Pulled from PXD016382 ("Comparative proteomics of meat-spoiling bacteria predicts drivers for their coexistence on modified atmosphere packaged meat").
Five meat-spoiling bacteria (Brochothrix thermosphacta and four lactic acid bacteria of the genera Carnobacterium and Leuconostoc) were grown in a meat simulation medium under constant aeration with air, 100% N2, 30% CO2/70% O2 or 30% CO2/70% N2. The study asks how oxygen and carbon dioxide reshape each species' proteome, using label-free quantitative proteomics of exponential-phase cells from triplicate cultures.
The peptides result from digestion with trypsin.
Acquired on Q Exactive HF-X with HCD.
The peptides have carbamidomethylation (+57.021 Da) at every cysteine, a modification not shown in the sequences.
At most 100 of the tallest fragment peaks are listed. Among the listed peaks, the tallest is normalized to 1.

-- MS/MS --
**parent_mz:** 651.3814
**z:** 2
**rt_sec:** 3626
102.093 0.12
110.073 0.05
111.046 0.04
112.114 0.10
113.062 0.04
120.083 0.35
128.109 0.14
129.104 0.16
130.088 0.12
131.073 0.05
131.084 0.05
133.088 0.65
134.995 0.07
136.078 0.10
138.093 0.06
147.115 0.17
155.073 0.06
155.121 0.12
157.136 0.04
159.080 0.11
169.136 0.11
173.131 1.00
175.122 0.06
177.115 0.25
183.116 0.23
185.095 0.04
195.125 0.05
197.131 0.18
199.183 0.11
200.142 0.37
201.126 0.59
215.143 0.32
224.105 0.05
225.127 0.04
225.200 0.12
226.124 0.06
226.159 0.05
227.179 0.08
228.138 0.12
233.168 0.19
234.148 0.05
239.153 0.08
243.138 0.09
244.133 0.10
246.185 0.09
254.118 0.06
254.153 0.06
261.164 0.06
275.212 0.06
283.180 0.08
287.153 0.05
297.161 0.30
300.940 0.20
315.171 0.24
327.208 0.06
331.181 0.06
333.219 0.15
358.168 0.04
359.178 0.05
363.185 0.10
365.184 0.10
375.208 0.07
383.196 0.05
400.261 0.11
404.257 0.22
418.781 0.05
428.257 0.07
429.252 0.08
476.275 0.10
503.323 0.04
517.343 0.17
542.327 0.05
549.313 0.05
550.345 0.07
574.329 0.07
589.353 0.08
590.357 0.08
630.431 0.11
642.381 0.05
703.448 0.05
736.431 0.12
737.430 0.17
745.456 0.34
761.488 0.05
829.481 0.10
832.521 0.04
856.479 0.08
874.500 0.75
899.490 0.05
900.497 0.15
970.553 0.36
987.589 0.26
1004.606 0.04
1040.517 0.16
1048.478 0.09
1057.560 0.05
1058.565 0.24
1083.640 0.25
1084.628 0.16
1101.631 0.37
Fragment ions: 147.115 y1 +K, 745.456 y6, 874.500 y7 +E, 987.589 y8 +L, 1101.631 y9 +N, 201.126 b2 +SL, 315.171 b3 +N, 428.257 b4 +L, 129.104 y1-H2O, 130.088 y1-NH3, 856.479 y7-H2O, 429.252 y7-NH3^2, 970.553 y8-NH3, 1083.640 y9-H2O, 1084.628 y9-NH3, 542.327 y9-H2O^2, 183.116 b2-H2O, 297.161 b3-H2O, 173.131 a2, 400.261 a4, 642.381 precursor-H2O^2, 120.083 imm F
Best match: SLNLEPFIQLK
Assignment confidence: 0.85
Molecular formula: C61H100N14O17; Calculated monoisotopic mass: 1300.7391 Da; Backbone bonds with an ion: 5 of 10; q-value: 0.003